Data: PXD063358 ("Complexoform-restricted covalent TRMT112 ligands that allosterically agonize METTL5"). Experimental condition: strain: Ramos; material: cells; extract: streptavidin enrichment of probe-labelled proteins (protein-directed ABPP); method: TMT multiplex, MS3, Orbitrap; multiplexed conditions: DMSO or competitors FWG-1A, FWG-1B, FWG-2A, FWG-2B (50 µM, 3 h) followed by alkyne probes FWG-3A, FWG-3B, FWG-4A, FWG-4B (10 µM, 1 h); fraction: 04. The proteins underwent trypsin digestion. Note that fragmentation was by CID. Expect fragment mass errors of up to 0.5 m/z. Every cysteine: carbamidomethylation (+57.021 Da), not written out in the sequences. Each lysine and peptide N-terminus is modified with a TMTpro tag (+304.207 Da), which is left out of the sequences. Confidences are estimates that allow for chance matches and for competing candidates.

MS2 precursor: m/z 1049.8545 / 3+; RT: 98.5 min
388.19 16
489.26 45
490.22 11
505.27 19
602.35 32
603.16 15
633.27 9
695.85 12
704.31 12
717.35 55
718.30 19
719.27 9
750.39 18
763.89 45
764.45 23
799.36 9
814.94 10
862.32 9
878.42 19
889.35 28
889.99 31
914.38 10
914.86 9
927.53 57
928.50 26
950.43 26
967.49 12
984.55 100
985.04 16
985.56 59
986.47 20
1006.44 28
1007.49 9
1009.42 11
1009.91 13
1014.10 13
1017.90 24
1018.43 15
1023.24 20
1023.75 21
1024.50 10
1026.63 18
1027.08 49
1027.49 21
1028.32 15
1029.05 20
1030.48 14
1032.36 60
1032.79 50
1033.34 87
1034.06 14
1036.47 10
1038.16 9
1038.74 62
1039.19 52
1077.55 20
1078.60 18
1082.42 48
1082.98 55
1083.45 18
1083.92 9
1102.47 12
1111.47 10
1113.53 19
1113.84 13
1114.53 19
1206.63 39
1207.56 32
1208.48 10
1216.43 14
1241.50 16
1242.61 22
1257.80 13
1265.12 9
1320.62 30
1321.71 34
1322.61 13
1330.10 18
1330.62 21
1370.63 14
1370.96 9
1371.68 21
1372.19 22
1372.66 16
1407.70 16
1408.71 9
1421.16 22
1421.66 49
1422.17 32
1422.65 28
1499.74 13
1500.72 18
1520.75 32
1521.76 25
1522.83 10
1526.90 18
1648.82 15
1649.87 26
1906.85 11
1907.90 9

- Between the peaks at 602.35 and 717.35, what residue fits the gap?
  For a gap of 115.00, the match is aspartate (D), with residue mass 115.03.

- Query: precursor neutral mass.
  Subtract 1.00728 from the m/z and multiply the result by 3: 3146.542 Da.

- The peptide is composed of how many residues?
  Number of residues: 25.

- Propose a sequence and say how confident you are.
  SIQMNQAENSLQEEQEGPLDLTVNR [99%]

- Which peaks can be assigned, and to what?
  388.19 = y(3) +VNR, 489.26 = y(4) +T, 602.35 = y(5) +L, 717.35 = y(6) +D, 927.53 = y(8) +PL, 984.55 = y(9) +G, 1113.53 = y(10) +E, 1241.50 = y(11) +Q, 1370.63 = y(12) +E, 1499.74 = y(13) +E, 750.39 = y(13)²⁺, 914.38 = y(16)²⁺ +SLQ, 1036.47 = y(18)²⁺ +EN, 505.27 = b(2) +SI, 633.27 = b(3) +Q, 764.45 = b(4) +M, 878.42 = b(5) +N, 1006.44 = b(6) +Q, 1077.55 = b(7) +A, 1206.63 = b(8) +E, 1320.62 = b(9) +N, 1407.70 = b(10) +S, 1520.75 = b(11) +L, 1648.82 = b(12) +Q, 889.35 = b(13)²⁺ +E, 1906.85 = b(14) +E, 1017.90 = b(15)²⁺ +Q, 1082.98 = b(16)²⁺ +E, 1111.47 = b(17)²⁺ +G, 1330.62 = b(21)²⁺, 967.49 = y(9)-NH3, 1371.68 = b(22)-H2O²⁺, 1421.16 = b(23)-H2O²⁺, 490.22 = y(4)+i, 603.16 = y(5)+i, 718.30 = y(6)+i, 928.50 = y(8)+i, 1007.49 = b(6)+i, 1207.56 = b(8)+i, 1408.71 = b(10)+i, 1521.76 = b(11)+i, 1907.90 = b(14)+i